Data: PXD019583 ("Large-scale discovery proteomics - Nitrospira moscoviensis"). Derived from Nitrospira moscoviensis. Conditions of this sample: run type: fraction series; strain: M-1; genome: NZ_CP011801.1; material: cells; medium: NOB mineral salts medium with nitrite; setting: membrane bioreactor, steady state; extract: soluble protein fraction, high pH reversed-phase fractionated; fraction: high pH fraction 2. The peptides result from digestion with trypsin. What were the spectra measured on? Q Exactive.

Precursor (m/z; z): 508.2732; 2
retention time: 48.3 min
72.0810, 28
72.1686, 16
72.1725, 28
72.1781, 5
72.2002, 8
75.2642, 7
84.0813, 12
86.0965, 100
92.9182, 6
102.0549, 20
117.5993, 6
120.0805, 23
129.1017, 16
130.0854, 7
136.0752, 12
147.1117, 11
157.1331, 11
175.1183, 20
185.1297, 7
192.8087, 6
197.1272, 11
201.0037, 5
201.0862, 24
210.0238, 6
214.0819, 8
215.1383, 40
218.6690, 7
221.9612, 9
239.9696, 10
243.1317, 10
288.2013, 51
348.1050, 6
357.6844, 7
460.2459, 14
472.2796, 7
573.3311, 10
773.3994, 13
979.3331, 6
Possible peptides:
1. ELAEIGDLR: 98%
Elemental formula: C43H74N12O16 | Calculated mass: 1014.5346 Da | Precursor mass error: -2.7 ppm | Matched intensity: 49% | Backbone bonds with an ion: 5 of 8 | Observed mass: 1014.532 Da
Peaks accounted for: 86.0965: imm L/I, 102.0549: a1, 175.1183: y1, 201.0862: internal AE, 215.1383: a2, 243.1317: b2, 288.2013: y2, 460.2459: y4, 573.3311: y5